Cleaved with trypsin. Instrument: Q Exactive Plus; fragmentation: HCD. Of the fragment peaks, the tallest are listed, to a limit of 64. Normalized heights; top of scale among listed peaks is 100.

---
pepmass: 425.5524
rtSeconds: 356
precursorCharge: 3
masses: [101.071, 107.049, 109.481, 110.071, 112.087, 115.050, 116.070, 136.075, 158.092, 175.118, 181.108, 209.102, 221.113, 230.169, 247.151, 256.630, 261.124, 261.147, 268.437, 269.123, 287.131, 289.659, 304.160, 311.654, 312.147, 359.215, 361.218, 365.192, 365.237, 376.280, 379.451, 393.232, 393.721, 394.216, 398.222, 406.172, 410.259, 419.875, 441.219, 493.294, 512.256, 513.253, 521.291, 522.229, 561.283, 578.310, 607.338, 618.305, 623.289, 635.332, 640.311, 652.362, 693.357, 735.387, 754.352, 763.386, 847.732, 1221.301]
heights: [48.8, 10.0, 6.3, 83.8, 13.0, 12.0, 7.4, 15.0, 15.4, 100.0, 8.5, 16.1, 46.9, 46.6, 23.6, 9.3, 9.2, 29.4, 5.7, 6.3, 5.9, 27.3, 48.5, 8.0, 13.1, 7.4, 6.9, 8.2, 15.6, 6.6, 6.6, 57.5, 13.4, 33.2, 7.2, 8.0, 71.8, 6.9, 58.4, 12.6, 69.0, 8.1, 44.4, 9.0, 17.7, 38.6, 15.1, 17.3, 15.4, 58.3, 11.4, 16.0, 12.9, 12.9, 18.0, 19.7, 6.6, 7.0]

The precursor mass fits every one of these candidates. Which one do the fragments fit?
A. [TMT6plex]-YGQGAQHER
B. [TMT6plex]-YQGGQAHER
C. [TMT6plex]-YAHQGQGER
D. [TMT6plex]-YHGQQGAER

Selected: B, [TMT6plex]-YQGGQAHER.

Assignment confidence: confident
Fragment matches: 175.118 = y1; 304.160 = y2; 441.219 = y3; 221.113 = y3 2+; 512.256 = y4; 256.630 = y4 2+; 640.311 = y5; 754.352 = y7; 393.232 = b1; 521.291 = b2; 578.310 = b3; 635.332 = b4; 763.386 = b5; 158.092 = y1-NH3; 287.131 = y2-NH3; 623.289 = y5-NH3; 311.654 = y5-H2O 2+; 312.147 = y5-NH3 2+; 561.283 = b3-NH3; 618.305 = b4-NH3; 365.237 = a1; 493.294 = a2; 607.338 = a4; 419.875 = precursor-NH3 3+; 115.050 = GG internal; 181.108 = AH-CO internal; 209.102 = AH internal; 101.071 = Imm-Q; 110.071 = Imm-H; 112.087 = Imm-R-NH3; 136.075 = Imm-Y; 230.169 = intact tag